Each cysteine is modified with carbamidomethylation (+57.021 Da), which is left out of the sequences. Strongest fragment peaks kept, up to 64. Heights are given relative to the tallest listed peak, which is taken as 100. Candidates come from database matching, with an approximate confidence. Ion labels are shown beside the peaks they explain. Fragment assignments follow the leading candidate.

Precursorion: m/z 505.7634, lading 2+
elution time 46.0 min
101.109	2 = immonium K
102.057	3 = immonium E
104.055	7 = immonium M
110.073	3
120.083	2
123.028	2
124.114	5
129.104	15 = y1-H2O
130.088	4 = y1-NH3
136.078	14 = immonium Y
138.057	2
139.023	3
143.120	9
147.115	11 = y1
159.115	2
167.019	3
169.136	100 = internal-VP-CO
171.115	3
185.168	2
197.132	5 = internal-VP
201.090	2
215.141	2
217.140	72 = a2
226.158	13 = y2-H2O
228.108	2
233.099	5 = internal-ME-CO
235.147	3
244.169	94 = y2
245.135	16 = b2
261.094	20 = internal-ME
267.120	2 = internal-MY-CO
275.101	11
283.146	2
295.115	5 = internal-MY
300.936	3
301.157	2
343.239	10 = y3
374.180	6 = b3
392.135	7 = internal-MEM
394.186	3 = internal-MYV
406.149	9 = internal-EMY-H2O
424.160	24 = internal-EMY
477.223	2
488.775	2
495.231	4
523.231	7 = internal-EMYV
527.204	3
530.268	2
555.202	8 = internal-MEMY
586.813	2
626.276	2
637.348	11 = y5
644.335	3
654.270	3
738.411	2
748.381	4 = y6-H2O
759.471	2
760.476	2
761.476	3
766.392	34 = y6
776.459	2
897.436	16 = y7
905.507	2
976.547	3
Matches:
#1 LMEMYVPK - 99%
Modified residues: none; Calculated mass: 1009.4977 Da; Error: +14.4 ppm; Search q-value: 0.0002; From protein: Ribosome-binding ATPase YchF (engD, A0A1D2KFK5); Measured neutral mass: 1009.512 Da; Stretches of unproven order: M4-Y5

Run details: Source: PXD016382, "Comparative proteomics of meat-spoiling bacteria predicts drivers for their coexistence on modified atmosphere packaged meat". Sample details: material: bacterial cells; medium: meat simulation medium; time: exponential growth phase. Proteins were proteolysed with trypsin. How were the spectra acquired? On Q Exactive HF-X, using HCD.